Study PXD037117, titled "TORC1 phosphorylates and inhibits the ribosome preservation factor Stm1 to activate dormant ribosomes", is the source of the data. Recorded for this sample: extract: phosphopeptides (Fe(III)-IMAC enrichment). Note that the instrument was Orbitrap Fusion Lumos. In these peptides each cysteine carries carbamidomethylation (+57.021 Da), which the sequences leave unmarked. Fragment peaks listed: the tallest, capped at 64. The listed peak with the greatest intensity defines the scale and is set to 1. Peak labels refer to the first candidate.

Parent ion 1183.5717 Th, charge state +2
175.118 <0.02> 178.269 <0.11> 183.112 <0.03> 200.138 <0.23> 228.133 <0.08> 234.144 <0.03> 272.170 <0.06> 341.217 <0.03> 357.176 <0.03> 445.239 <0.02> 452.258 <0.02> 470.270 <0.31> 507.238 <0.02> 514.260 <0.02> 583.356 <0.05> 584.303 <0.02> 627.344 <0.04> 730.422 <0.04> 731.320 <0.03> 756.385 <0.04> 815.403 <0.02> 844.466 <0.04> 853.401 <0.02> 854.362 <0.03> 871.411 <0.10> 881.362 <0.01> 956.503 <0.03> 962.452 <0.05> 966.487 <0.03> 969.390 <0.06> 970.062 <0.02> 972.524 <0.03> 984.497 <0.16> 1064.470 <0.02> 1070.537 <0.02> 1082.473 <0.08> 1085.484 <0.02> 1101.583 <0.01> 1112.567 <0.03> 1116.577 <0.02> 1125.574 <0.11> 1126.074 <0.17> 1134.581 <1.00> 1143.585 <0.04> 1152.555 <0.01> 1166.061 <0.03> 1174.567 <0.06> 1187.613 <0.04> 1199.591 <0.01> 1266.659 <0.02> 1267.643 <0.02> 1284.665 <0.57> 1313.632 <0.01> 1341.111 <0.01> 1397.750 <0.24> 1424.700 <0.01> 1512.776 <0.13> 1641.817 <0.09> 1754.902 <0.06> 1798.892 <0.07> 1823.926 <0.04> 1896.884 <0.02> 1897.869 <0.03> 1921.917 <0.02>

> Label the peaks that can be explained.
175.118 is y1, 272.170 is y2, 470.270 is y4, 583.356 is y5, 730.422 is y6, 844.466 is y7, 972.524 is y8, 1187.613 is y10, 1284.665 is y11, 1397.750 is y12, 1512.776 is y13, 1641.817 is y14, 1754.902 is y15, 445.239 is b4, 854.362 is b7, 969.390 is b8, 1082.473 is b9, 1896.884 is b16, 452.258 is y4-H2O, 1266.659 is y11-H2O, 1267.643 is y11-NH3, 1823.926 is y16-H3PO4, 1070.537 is y19-H3PO4²⁺, 514.260 is b5-H3PO4, 627.344 is b6-H3PO4, 756.385 is b7-H3PO4, 871.411 is b8-H3PO4, 984.497 is b9-H3PO4, 1064.470 is b9-H2O, 1424.700 is b13-H3PO4, 1798.892 is b16-H3PO4, 1134.581 is precursor-H3PO4²⁺, 1174.567 is precursor-H2O²⁺, 1897.869 is b16 isotope

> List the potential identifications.
1. KTSQS(+79.97)LEDLPSQQNFIPTPR	good